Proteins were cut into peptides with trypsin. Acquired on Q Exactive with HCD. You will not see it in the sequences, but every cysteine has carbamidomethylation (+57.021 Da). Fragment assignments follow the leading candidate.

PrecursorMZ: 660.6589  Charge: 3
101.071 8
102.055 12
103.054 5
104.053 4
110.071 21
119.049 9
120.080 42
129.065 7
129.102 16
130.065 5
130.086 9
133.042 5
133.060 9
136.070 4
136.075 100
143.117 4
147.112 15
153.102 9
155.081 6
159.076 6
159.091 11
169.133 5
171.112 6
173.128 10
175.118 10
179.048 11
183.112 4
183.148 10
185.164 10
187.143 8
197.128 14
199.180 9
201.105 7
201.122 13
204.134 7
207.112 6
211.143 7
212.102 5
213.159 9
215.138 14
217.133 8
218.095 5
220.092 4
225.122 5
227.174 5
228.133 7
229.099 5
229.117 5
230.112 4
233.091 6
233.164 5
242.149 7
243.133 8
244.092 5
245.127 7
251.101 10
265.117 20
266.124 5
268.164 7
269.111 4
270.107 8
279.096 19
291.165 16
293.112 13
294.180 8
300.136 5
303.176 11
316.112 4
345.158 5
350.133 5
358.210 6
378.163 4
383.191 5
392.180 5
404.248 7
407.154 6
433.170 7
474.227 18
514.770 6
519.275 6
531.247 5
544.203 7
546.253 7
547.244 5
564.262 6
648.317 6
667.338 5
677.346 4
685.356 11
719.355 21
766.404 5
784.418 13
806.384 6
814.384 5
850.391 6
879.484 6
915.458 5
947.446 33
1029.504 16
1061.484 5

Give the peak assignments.
y1 +K: 147.112
y2 +G: 204.134
y3 +S: 291.165
y4 +I: 404.248
y5 +D: 519.275
y6 +E: 648.317
y7 +A: 719.355
y8 +M: 850.391
y9 +P: 947.446
y9^2: 474.227
y10 +N: 1061.484
y10^2: 531.247
b2 +YD: 279.096
b3 +A: 350.133
b5 +TL: 564.262
b6 +I: 677.346
b7 +E: 806.384
y1-H2O: 129.102
y1-NH3: 130.086
b4-H2O: 433.170
b5-H2O: 546.253
a2: 251.101
internal PMA: 300.136
internal AED: 316.112
internal PMAED: 544.203
imm(E): 102.055
imm(M): 104.053
imm(Y): 136.075

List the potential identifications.
1. YDATLIEINPMAEDISGK - 0.99
Another precursor seems to contribute: YENMVYDIFK (2+), giving b2 293.112, y2 294.180, b3 407.154, y5 685.356, y6 784.418, y7 915.458, y8 1029.504